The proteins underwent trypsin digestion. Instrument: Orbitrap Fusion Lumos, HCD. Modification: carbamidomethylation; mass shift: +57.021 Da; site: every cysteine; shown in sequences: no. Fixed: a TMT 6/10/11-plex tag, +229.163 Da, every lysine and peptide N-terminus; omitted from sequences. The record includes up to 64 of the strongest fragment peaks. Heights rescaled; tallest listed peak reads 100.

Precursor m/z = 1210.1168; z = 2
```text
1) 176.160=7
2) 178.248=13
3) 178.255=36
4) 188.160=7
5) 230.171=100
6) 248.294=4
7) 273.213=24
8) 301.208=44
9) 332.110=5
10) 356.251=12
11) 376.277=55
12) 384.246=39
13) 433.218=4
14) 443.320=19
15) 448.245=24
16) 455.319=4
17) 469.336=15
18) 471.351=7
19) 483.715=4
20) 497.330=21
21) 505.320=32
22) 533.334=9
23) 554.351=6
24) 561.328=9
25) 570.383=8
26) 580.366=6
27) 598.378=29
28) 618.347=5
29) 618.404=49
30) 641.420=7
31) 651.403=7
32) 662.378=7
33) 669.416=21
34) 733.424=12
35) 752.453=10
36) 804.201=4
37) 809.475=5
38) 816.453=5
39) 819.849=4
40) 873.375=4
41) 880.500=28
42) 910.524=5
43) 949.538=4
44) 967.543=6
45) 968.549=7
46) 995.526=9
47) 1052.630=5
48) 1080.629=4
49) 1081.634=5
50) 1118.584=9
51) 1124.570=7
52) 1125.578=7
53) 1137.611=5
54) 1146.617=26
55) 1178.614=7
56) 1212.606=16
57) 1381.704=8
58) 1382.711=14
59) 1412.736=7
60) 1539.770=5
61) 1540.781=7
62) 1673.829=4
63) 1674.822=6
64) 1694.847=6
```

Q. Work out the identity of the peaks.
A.
* 376.277 = y(1)
* 505.320 = y(2)
* 618.404 = y(3)
* 880.500 = y(5)
* 995.526 = y(6)
* 1124.570 = y(7)
* 1381.704 = y(10)
* 1539.770 = y(12)
* 301.208 = b(1)
* 448.245 = b(2)
* 561.328 = b(3)
* 662.378 = b(4)
* 384.246 = b(2)-CH4SO
* 497.330 = b(3)-CH4SO
* 598.378 = b(4)-CH4SO
* 669.416 = b(5)-CH4SO
* 816.453 = b(6)-CH4SO
* 273.213 = a(1)
* 533.334 = a(3)
* 332.110 = internal-SED
* 230.171 = cleaved tag
* 1125.578 = y(7) isotope
* 1540.781 = y(12) isotope

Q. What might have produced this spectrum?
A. AM[Oxidation]ITAM[Oxidation]GTGISEDFDIEK
Assignment confidence: secure

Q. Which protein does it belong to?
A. DNA gyrase subunit B (gyrB, B8FXX0), residues 480 to 497.